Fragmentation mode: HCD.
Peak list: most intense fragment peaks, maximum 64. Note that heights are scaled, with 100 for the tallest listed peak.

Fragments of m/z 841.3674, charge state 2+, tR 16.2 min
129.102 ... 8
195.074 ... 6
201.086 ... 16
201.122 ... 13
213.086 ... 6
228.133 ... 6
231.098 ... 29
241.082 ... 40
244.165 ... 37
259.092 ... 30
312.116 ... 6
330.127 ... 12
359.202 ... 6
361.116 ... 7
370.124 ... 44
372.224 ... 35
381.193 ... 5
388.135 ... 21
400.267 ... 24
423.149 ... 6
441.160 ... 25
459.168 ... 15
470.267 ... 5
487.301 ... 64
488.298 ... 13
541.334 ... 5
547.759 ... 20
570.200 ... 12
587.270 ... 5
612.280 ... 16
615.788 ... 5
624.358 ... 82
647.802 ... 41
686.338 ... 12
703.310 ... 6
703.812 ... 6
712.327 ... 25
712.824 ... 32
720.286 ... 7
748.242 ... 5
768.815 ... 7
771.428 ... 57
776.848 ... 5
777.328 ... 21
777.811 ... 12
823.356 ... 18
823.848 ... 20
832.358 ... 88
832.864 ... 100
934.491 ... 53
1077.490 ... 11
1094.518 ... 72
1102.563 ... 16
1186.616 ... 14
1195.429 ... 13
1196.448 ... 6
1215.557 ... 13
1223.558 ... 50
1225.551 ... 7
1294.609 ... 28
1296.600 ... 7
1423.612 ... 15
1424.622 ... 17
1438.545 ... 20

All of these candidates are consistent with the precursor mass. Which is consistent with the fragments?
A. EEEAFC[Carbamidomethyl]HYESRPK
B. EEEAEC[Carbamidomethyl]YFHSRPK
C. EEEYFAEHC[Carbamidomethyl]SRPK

Final answer: B, EEEAEC[Carbamidomethyl]YFHSRPK. Tally of matched b and y ions: 14 for A, 20 for B and 11 for C.

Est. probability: 99%
Assignments:
ion	m/z
y1-H2O+	129.102
internal-EA	201.086
a2+	231.098
b2-H2O+	241.082
y2+	244.165
b2+	259.092
internal-EEA-H2O	312.116
internal-EEA	330.127
internal-AEC[Carbamidomethyl]	361.116
b3-H2O+	370.124
b3+	388.135
y3+	400.267
b4-H2O+	441.160
b4+	459.168
y4-NH3+	470.267
y4+	487.301
y8++	547.759
b5-H2O+	570.200
y9++	612.280
y5+	624.358
y10++	647.802
y11-H2O++	703.310
y11-NH3++	703.812
y11++	712.327
y11++ 13C	712.824
b6+	748.242
y6+	771.428
y12++	776.848
precursor-H2O++	832.358
precursor-NH3++	832.864
y7+	934.491
y8-NH3+	1077.490
y8+	1094.518
b9+	1195.429
y9+	1223.558
y10+	1294.609
b11+	1438.545